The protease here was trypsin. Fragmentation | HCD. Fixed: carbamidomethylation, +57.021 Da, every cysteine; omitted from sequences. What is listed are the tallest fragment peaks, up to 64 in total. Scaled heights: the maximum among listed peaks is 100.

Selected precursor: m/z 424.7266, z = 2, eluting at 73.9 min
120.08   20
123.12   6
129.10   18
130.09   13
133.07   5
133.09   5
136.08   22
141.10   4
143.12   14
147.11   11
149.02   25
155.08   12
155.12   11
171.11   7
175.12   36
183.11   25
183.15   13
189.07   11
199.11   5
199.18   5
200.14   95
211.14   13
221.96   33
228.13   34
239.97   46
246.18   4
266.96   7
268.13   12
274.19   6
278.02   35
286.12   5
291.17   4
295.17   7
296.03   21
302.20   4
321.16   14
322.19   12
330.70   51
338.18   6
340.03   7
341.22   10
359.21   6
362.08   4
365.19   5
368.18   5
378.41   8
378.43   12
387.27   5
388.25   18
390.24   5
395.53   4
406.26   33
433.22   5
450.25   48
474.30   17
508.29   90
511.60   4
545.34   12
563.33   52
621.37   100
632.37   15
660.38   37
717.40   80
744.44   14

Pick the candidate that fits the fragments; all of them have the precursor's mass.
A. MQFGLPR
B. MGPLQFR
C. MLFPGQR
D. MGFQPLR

Candidate B: MGPLQFR.

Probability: 0.99
Fragment ions:
175.12  y_1
322.19  y_2
450.25  y_3
563.33  y_4
660.38  y_5
330.70  y_5^2
717.40  y_6
359.21  y_6^2
189.07  b_2
286.12  b_3
433.22  y_3-17
120.08  imm F